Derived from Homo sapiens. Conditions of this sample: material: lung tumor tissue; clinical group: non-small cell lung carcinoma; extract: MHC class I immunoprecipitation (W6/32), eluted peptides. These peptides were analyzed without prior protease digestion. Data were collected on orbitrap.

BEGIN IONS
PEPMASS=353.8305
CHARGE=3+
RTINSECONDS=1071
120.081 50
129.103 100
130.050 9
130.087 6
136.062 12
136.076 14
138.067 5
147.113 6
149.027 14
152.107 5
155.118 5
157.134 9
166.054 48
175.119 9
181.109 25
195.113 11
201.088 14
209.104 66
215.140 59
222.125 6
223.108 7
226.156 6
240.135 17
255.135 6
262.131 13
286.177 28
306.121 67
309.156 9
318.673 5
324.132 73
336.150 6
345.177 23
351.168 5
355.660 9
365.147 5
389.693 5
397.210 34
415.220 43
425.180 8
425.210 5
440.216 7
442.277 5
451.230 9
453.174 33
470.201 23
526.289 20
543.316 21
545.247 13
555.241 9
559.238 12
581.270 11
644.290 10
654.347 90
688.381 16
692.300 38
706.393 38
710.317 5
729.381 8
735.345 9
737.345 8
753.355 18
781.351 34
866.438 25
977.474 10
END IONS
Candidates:
* HADEKEALM(ox): 99%
Modifications: oxidation on M9
Formula: C43H70N12O17S
Calculated mass: 1058.4703 Da
Bond coverage: 7 of 8
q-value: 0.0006
Organism: Homo sapiens
Order taken from the database: H1-A2
Identified fragments: 166.05 (y1), 181.11 (a2), 209.10 (b2), 215.14 (y2-CH4SO), 286.18 (y3-CH4SO), 306.12 (b3-H2O), 324.13 (b3), 355.66 (b6²⁺), 415.22 (y4-CH4SO), 425.18 (a4), 453.17 (b4), 543.32 (y5-CH4SO), 581.27 (b5), 692.30 (b6-H2O), 710.32 (b6), 753.36 (a7), 781.35 (b7)